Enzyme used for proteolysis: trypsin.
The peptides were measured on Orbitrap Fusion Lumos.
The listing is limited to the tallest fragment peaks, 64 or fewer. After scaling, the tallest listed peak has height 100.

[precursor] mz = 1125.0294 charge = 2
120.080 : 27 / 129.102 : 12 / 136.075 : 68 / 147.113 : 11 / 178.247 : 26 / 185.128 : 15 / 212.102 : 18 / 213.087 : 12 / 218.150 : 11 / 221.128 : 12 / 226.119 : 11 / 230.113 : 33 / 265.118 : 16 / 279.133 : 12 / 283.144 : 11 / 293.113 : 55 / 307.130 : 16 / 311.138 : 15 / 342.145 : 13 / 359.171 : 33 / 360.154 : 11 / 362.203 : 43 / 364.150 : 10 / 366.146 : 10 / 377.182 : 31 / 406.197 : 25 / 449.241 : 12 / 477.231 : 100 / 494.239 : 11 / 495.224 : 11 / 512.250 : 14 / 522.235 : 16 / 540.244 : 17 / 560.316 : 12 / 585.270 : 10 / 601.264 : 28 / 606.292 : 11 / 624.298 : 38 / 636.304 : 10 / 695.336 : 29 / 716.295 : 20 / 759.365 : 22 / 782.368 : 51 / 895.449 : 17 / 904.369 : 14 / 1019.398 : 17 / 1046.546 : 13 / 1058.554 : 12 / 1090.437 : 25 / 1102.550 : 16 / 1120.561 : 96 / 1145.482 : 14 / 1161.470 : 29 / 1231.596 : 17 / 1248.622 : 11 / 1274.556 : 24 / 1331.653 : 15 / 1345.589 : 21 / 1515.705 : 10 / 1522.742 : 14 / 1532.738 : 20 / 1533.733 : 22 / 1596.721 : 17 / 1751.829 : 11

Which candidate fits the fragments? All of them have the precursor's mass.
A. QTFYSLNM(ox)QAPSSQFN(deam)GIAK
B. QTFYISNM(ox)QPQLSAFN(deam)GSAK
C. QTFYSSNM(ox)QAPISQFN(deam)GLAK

B fits best. Count the b and y ions that match: 7 for A, 14 for B and 5 for C.

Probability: 0.99
Annotated peaks: 120.08 -> Imm-F, 129.10 -> y1-H2O, 136.08 -> Imm-Y, 147.11 -> y1, 212.10 -> b2-H2O, 213.09 -> b2-NH3, 218.15 -> y2, 226.12 -> internal QP, 230.11 -> b2, 283.14 -> internal FY-CO, 311.14 -> internal FY, 359.17 -> b3-H2O, 360.15 -> b3-NH3, 362.20 -> y4, 377.18 -> b3, 477.23 -> y5, 512.25 -> a4, 522.24 -> b4-H2O, 540.24 -> b4, 606.29 -> y6-H2O, 624.30 -> y6, 636.30 -> b5-NH3, 695.34 -> y7, 782.37 -> y8, 895.45 -> y9, 1102.55 -> y11-H2O, 1120.56 -> y11, 1231.60 -> y12-NH3, 1248.62 -> y12, 1331.65 -> y13-CH4SO, 1532.74 -> y15-CH4SO, 1533.73 -> y15-CH4SO M+1, 1596.72 -> y15